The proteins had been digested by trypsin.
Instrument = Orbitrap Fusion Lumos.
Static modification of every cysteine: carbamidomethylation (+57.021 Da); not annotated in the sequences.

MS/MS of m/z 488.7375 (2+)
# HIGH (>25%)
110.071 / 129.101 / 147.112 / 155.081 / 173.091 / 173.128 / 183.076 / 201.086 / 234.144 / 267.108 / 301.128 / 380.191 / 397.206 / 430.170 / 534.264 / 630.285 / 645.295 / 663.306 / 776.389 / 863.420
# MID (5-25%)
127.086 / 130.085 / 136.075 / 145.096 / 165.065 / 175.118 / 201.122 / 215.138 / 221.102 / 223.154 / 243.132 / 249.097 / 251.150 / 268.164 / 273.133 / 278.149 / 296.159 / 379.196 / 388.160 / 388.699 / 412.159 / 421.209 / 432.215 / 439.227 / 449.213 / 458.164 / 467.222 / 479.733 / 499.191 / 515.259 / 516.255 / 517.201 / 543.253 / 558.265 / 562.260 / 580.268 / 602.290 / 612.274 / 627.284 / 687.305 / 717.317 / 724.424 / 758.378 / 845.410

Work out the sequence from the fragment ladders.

The 2+ precursor at m/z 488.7375 corresponds to a neutral mass of 975.460 Da.

y ladder as read from the C-terminus, with water plus a proton (19.018) as the base:
y1 147.112: +128.094 = K
y2 234.144: +87.032 = S
y3 397.206: +163.062 = Y
y4 534.264: +137.058 = H
y5 663.306: +129.042 = E
y6 776.389: +113.083 = L/I
y7 863.420: +87.031 = S
Intact peptide (MH+) less the final y ion: 113.05 = A with the terminal +42.01

b ions: N-terminus first, starting mass one proton (1.007):
b2 201.086: +200.079 = possibly A + E (order not shown)
b 580.268: +379.182 = a gap of unknown composition
Gap from the last b ion to MH+ - H2O: 378.19 = a gap of unknown composition

Result: (ac)-ASIEHYSK, 975.466 Da (calculated). The masses do not tell L from I, so that choice is not read from the ladders.

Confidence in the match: fairly high
Fragment annotation:
mz,ion
110.071,immonium H
129.101,y1-H2O
130.085,y1-NH3
136.075,immonium Y
147.112,y1
173.091,a2
173.128,int. SI-CO
183.076,b2-H2O
201.086,b2
201.122,int. SI
215.138,int. IE-CO
234.144,y2
243.132,int. IE
249.097,int. EH-H2O
267.108,int. EH
273.133,int. HY-CO
296.159,b3-H2O
301.128,int. HY
379.196,y3-H2O
380.191,int. IEH
388.160,int. HYS
388.699,y6(2+)
397.206,y3
412.159,int. EHY-H2O
430.170,int. EHY
432.215,y7(2+)
467.222,int. SIEH
479.733,parent-H2O(2+)
516.255,y4-H2O
517.201,int. EHYS
534.264,y4
543.253,int. IEHY
562.260,b5-H2O
580.268,b5
645.295,y5-H2O
663.306,y5
758.378,y6-H2O
776.389,y6
845.410,y7-H2O
863.420,y7